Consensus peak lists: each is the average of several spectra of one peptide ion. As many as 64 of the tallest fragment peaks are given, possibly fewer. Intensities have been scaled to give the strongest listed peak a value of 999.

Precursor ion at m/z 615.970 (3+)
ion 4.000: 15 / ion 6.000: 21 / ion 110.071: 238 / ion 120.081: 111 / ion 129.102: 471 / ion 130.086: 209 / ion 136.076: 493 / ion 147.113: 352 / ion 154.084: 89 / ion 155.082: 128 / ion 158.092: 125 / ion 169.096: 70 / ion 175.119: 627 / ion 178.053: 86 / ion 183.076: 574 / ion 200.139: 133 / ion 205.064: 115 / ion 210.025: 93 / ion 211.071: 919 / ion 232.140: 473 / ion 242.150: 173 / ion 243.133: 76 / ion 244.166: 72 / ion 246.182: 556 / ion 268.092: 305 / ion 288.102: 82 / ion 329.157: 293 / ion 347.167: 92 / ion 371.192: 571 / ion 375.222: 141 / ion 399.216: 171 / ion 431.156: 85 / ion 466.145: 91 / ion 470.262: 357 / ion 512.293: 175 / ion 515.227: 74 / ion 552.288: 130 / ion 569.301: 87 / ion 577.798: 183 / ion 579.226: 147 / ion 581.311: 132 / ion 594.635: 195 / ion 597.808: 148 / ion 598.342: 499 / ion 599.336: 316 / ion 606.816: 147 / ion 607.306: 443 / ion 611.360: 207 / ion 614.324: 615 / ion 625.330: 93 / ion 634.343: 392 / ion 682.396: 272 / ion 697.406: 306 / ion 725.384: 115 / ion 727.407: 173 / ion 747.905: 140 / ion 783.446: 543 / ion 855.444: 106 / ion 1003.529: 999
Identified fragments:
- 129.102: y1-18
- 634.343: y11^2
- 147.113: y1
- 697.406: y6
- 110.071: Imm-H
- 130.086: y1-17
- 594.635: p-64^3
- 577.798: y10^2
- 579.226: b5
- 747.905: y13^2
- 205.064: b2
- 625.330: y11-18^2
- 466.145: b4
- 288.102: b3-64
- 515.227: b5-64
Match: M[+15.9949]GM[+15.9949]NIINDDITGRVHK
ID confidence: high, 90%
Mods: oxidation on M1 and oxidation on M3 | Molecular formula: C75H128N24O26S2 | Theoretical neutral mass: 1844.8873 Da | Protein match: Protein/nucleic acid deglycase 1 (hchA, P31658) | Protein positions: 238-253 | Protein's organism: Escherichia coli | Stretches of unproven order: M1-G2, N7-I10, T11-H15

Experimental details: The sample under study is from Escherichia coli. Frag. method: HCD.